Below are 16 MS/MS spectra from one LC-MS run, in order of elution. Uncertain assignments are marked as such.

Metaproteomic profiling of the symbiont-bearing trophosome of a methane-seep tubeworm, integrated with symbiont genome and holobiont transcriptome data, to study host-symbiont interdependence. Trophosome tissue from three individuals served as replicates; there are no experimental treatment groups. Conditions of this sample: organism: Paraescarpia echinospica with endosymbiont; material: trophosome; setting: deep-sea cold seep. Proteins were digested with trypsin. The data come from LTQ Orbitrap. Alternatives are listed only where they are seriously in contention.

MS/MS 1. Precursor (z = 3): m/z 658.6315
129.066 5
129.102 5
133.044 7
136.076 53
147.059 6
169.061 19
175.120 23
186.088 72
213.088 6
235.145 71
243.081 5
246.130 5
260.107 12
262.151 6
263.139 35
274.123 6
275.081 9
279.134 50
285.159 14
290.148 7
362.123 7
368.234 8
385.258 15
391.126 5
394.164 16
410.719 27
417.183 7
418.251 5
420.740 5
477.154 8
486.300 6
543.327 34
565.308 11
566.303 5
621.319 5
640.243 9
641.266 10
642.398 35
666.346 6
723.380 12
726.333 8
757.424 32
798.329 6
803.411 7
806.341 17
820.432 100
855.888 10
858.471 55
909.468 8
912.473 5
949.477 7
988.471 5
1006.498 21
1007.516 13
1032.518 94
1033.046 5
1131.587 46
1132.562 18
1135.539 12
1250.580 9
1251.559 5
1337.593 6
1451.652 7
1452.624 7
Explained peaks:
- y1, 175.12
- y2, 290.15
- y4, 565.31
- y6, 723.38
- y7, 820.43
- y7(2+), 410.72
- y8, 949.48
- y9, 1006.50
- y10, 1135.54
- y11, 1250.58
- y12, 1337.59
- y13, 1451.65
- y13(2+), 726.33
- y14(2+), 806.34
- y15(2+), 855.89
- b2, 263.14
- y7-NH3, 803.41
- a2, 235.15
- Imm-C(cam), 133.04
- Imm-Y, 136.08
Peptide matches:
1. YVVC(+57.02)NSDEGEPGTFKDR as its M+1 isotope, probability 99%
Mods: carbamidomethylation on C4; Backbone bonds with an ion: 13 of 16; Stretches of unproven order: Y1-V2, G12-T13, F14-K15

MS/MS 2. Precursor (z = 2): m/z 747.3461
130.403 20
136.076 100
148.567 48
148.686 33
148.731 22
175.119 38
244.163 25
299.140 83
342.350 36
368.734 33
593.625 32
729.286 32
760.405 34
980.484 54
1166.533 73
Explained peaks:
- y1, 175.12
- y6, 760.41
- y8, 980.48
- y10, 1166.53
- a2, 299.14
- Imm-Y, 136.08
Peptide matches:
1. YYGEGYQDIQTR as its M+1 isotope, probability 80%
2. something else, probability 20%

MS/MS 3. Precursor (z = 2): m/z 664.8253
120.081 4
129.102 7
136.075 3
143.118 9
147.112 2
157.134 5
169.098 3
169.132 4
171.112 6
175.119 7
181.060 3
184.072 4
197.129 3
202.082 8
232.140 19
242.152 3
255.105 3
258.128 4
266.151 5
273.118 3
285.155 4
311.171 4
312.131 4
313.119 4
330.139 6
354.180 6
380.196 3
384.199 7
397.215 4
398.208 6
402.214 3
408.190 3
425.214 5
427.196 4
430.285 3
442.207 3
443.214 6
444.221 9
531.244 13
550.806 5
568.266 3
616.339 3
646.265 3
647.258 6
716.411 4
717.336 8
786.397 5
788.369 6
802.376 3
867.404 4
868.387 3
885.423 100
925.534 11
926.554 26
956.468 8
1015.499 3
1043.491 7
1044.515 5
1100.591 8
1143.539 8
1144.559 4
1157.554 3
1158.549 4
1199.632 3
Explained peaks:
- y1, 175.12
- y2, 232.14
- y4, 444.22
- y6, 717.34
- y7, 788.37
- y8, 885.42
- y8(2+), 443.21
- y9, 956.47
- y10, 1043.49
- b2, 171.11
- b3, 285.16
- y3-NH3, 330.14
- y4-NH3, 427.20
- y8-NH3, 868.39
- b4-H2O, 354.18
- b5-H2O, 425.21
- b9-NH3, 867.40
- a2, 143.12
- int AP, 169.10
- int NS-H2O, 184.07
- int NS, 202.08
- int NSA, 273.12
- int PAWS, 442.21
Peptide matches:
1. GINSAPAWSPDGR as its M+1 isotope, probability 99%
Mods: none; Backbone bonds with an ion: 9 of 12; Stretches of unproven order: G1-I2, W8-S9, P10-D11

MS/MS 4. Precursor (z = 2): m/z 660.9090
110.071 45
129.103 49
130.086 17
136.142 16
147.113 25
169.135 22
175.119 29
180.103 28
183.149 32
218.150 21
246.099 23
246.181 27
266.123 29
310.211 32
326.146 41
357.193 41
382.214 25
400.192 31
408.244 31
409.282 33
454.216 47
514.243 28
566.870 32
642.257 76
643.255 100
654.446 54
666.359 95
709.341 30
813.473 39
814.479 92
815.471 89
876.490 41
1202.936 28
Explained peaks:
- y1, 147.11
- y2, 246.18
- y6, 654.45
- b3, 326.15
- b6, 666.36
- b7(2+), 382.21
- b8, 876.49
- y1-H2O, 129.10
- y1-NH3, 130.09
- int LVP, 310.21
- int VPIV, 409.28
- Imm-H, 110.07
Peptide matches:
1. TSHQLVPIVVVK as its M+1 isotope, probability 99%
Mods: none; Backbone bonds with an ion: 6 of 11; Stretches of unproven order: T1-H3, Q4-V6

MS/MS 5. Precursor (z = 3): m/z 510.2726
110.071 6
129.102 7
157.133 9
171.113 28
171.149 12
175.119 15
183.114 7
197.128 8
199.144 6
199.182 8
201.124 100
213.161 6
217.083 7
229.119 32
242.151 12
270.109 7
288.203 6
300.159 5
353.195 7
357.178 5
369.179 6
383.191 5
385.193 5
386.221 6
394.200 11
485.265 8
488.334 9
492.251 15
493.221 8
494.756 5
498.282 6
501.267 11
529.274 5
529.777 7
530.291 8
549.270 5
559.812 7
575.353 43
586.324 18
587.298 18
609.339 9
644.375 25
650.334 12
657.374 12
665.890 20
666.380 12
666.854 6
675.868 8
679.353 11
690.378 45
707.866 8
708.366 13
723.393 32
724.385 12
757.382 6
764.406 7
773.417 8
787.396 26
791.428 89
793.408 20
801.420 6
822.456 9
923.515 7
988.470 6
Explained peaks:
- y1, 175.12
- y6, 650.33
- y7, 787.40
- y7(2+), 394.20
- y10(2+), 529.78
- y11(2+), 587.30
- y13(2+), 679.35
- y14(2+), 707.87
- b2, 171.11
- b3, 242.15
- y7-CH4SO, 723.39
- y7-H2O(2+), 385.19
- y9-CH4SO, 923.52
- y14-CH4SO(2+), 675.87
- prec(2+), 764.41
- int ALD, 300.16
- int GALD, 357.18
- Imm-H, 110.07
- y14(2+) 13C, 708.37
Peptide matches:
1. LGALDATVHTVM(+15.99)AGR as its M+1 isotope, probability 99%
Mods: oxidation on M12; Backbone bonds with an ion: 8 of 14; Stretches of unproven order: A6-V8, T10-G14

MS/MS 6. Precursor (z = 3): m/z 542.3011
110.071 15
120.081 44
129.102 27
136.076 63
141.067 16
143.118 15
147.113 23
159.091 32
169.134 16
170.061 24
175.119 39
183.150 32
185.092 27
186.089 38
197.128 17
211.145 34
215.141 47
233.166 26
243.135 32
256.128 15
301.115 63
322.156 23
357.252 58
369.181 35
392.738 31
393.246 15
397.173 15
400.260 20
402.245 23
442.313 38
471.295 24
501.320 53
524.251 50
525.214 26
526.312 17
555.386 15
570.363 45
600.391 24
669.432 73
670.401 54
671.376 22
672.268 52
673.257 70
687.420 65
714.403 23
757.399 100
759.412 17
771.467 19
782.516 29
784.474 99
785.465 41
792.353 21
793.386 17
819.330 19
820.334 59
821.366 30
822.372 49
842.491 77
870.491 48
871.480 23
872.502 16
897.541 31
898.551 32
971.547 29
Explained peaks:
- y1, 175.12
- y3, 402.25
- y4, 501.32
- y5, 600.39
- y6, 687.42
- y7, 784.47
- y7(2+), 392.74
- b5, 526.31
- y6-NH3, 670.40
Peptide matches:
1. QIVANAGGEPSVVLNR as its M+1 isotope, probability 90%
Mods: none; Backbone bonds with an ion: 7 of 15; Stretches of unproven order: Q1-N5, A6-E9, L14-N15

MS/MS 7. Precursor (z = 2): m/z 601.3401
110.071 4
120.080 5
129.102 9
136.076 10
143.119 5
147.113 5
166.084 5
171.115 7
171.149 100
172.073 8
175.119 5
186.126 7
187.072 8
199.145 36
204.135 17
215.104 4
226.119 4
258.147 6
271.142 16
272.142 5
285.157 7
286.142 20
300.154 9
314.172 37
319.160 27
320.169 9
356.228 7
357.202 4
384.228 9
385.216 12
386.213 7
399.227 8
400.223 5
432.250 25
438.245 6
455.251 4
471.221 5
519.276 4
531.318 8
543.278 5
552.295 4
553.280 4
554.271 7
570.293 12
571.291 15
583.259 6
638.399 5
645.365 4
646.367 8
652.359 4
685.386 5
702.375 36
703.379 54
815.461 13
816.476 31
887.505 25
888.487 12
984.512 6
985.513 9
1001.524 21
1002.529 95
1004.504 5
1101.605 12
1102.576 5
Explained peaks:
- y1, 147.11
- y2, 204.14
- y3, 319.16
- y4, 432.25
- y5, 531.32
- y6, 645.37
- y7, 702.38
- y8, 815.46
- y10, 1001.52
- b2, 199.15
- b3, 314.17
- y1-H2O, 129.10
- y2-H2O, 186.13
- y8-H2O(2+), 399.23
- y10-NH3, 984.51
- a2, 171.15
- int GNV, 271.14
- int LGN, 285.16
- int VDA, 286.14
- int DAL, 300.15
- int LGNV, 384.23
- y6 13C, 646.37
- y7 13C, 703.38
- y10-NH3 13C, 985.51
- y10 13C, 1002.53
Peptide matches:
1. VVDALGNVIDGK as its M+2 isotope, probability 99%
Mods: none; Backbone bonds with an ion: 10 of 11; Stretches of unproven order: none

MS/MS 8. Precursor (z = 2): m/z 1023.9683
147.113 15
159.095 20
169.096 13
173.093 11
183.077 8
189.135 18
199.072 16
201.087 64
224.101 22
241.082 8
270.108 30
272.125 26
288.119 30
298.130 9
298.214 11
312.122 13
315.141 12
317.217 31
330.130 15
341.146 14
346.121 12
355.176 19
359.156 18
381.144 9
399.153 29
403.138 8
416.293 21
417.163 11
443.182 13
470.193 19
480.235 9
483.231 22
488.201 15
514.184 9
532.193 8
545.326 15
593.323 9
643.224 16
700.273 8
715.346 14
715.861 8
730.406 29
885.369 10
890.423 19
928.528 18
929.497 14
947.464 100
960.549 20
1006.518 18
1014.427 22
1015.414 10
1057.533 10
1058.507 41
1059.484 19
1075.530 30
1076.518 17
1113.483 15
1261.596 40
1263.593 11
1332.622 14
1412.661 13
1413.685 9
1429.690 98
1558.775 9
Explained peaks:
- y1, 147.11
- y3, 317.22
- y4, 416.29
- y5, 545.33
- y7, 730.41
- y8, 890.42
- y9, 947.46
- y10, 1075.53
- y11, 1261.60
- y12, 1332.62
- y13, 1429.69
- y13(2+), 715.35
- b3, 288.12
- b4, 417.16
- b5, 488.20
- y10-NH3, 1058.51
- y13-NH3, 1412.66
- b2-H2O, 199.07
- b3-H2O, 270.11
- b4-H2O, 399.15
- b5-H2O, 470.19
- int PA, 169.10
- int AE-CO, 173.09
- int AE-H2O, 183.08
- int AE, 201.09
- int AEA, 272.13
- int EAE, 330.13
- int QGC(+57.02), 346.12
- int PAW, 355.18
- int SAEA, 359.16
- int QGC(+57.02)G, 403.14
- int WQGC(+57.02), 532.19
Peptide matches:
1. ESAEAEPAWQGC(+57.02)GQEVGLK as its M+1 isotope, probability 99%
Mods: carbamidomethylation on C12; Backbone bonds with an ion: 14 of 18; Stretches of unproven order: E1-A3, G13-Q14, G17-L18

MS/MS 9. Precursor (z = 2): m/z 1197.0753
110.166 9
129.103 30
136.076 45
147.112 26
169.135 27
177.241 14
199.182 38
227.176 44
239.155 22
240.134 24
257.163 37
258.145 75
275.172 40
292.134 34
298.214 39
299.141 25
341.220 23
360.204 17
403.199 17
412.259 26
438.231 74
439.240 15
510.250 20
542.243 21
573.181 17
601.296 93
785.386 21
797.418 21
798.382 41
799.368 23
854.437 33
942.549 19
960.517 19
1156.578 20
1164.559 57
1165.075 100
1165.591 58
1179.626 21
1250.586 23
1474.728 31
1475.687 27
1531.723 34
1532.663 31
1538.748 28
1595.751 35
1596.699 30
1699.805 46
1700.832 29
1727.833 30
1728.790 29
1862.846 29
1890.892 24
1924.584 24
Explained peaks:
- y1, 147.11
- y2, 275.17
- y3, 438.23
- y4, 601.30
- y6, 797.42
- y7, 854.44
- b2, 227.18
- b3, 298.21
- b10, 1250.59
- b13, 1595.75
- y1-H2O, 129.10
- y2-H2O, 257.16
- y2-NH3, 258.15
- b13-CH4SO, 1531.72
- b15-CH4SO, 1727.83
- b16-CH4SO, 1890.89
- a2, 199.18
- prec-CH4SO(2+), 1164.56
- Imm-Y, 136.08
Peptide matches:
1. IIAYM(+15.99)IERDEC(+57.02)QGPVYYQK as its M+1 isotope, probability 90%
2. IIAYM(+15.99)IERDEC(+57.02)Q(+0.98)GPVYYQK, probability 10%
The 1 Da shift has two readings: isotope or deamidation.
Mods: oxidation on M5 and carbamidomethylation on C11; Backbone bonds with an ion: 9 of 18; Stretches of unproven order: Y4-E10, C11-Q12, P14-V15

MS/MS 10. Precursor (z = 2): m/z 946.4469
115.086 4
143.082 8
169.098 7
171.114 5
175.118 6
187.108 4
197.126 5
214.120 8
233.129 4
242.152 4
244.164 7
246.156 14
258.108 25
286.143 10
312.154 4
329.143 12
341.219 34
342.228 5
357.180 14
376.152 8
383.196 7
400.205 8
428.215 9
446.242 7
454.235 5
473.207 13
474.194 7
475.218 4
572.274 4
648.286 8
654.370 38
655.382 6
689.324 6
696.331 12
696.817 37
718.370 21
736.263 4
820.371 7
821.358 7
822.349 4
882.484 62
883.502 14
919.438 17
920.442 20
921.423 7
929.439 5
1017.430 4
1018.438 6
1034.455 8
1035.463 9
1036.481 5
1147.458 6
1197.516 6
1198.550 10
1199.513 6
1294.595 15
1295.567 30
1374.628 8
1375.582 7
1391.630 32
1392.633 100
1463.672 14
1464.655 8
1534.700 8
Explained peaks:
- y1, 175.12
- y2, 246.16
- y4, 446.24
- y6, 689.32
- y7, 820.37
- y8, 919.44
- y9, 1034.46
- y10, 1197.52
- y11, 1294.60
- y12, 1391.63
- b2, 143.08
- b3, 258.11
- b4, 357.18
- b5, 428.22
- y9-NH3, 1017.43
- a2, 115.09
- int VAA, 242.15
- int ADV, 286.14
- int PYD, 376.15
- int PPYD, 473.21
- int PYDV, 475.22
- int PPYDV, 572.27
- y8 13C, 920.44
- y9-NH3 13C, 1018.44
- y9 13C, 1035.46
- y12 13C, 1392.63
Peptide matches:
1. AADVAAPPYDVMNEAEAR as its M+2 isotope, probability 99%
Mods: none; Backbone bonds with an ion: 14 of 17; Stretches of unproven order: N13-E14, A15-E16

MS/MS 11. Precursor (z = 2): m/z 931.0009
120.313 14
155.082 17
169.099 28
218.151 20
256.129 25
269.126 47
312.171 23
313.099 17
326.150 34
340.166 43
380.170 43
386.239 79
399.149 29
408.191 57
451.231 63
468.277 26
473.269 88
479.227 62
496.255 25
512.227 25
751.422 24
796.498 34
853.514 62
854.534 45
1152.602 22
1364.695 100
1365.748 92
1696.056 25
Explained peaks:
- y2, 218.15
- y4, 386.24
- y5, 473.27
- y8, 796.50
- y9, 853.51
- b6, 496.26
- b5-NH3, 408.19
- b6-NH3, 479.23
- int SPA, 256.13
- int PGN, 269.13
- int PDAD, 399.15
Peptide matches:
1. VGPGNAPDADLGPLISPAAK as its M+1 isotope, probability 90%
Mods: none; Backbone bonds with an ion: 6 of 19; Stretches of unproven order: V1-A6, P7-L11, P13-I15, P17-A18, A19-K20

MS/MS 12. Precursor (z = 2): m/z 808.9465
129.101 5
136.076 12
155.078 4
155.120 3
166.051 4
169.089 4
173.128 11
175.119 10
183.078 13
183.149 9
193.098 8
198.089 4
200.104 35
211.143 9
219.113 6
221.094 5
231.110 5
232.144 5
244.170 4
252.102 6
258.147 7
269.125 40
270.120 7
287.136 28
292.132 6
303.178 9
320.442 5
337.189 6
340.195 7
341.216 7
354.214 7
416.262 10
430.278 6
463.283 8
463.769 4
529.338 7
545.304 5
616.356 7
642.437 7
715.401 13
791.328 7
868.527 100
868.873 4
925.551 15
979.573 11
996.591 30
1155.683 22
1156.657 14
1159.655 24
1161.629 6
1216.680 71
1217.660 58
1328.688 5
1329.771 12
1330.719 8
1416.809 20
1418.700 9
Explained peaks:
- y1, 175.12
- y2, 232.14
- y3, 303.18
- y4, 416.26
- y5, 529.34
- y6, 642.44
- y8, 868.53
- y9, 996.59
- y10, 1159.66
- y11, 1216.68
- y12, 1329.77
- y13, 1416.81
- b2, 200.10
- b3, 287.14
- y9-NH3, 979.57
- b2-NH3, 183.08
- b3-H2O, 269.13
- int GY-CO, 193.10
- int GY, 221.09
- int SIG, 258.15
- int YQ, 292.13
- Imm-Y, 136.08
Peptide matches:
1. AQSIGYQPEIILAGR as its M+1 isotope, probability 99%
Mods: none; Backbone bonds with an ion: 12 of 14; Stretches of unproven order: A1-Q2, P8-E9

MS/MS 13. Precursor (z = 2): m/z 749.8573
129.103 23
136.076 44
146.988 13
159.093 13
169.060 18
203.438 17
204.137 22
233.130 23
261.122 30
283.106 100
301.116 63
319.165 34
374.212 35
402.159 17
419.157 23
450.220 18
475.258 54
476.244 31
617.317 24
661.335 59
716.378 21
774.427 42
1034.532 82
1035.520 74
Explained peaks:
- y2, 204.14
- y3, 319.17
- y5, 475.26
- y6, 661.34
- y7, 774.43
- y9, 1034.53
- b3, 301.12
- y1-H2O, 129.10
- b2-H2O, 169.06
- b3-H2O, 283.11
- int PYI, 374.21
- int PYIWG, 617.32
- Imm-Y, 136.08
- Imm-W, 159.09
Peptide matches:
1. EGNYPYIWGVDGK as its M+1 isotope, probability 99%
Mods: none; Backbone bonds with an ion: 7 of 12; Stretches of unproven order: E1-N3, P5-Y6, G9-V10, G12-K13

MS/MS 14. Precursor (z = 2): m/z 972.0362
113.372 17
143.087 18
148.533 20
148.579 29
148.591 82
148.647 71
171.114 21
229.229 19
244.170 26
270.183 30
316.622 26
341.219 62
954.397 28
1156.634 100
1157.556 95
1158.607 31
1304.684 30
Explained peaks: none made
Peptide matches: unassigned

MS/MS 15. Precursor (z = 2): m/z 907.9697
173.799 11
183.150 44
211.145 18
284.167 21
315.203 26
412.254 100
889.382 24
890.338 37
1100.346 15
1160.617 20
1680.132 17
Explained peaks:
- y3, 315.20
- y4, 412.25
Peptide matches:
1. GWPIWTYQEQLPPAK as its M+1 isotope, probability 60%
2. something else, probability 40%

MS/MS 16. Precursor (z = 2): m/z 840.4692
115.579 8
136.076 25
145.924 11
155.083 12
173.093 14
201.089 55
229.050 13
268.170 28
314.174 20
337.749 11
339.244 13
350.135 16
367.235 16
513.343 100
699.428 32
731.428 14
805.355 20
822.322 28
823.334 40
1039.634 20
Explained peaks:
- y5, 513.34
- y6, 699.43
- y9, 1039.63
- b2, 201.09
- b3, 314.17
- a2, 173.09
- int PG, 155.08
- int PGL, 268.17
- int PGLV, 367.24
- Imm-Y, 136.08
Peptide matches:
1. AELYYNLLWPGLVK as its M+1 isotope, probability 90%
Mods: none; Backbone bonds with an ion: 5 of 13; Stretches of unproven order: A1-E2, N6-L8, P10-K14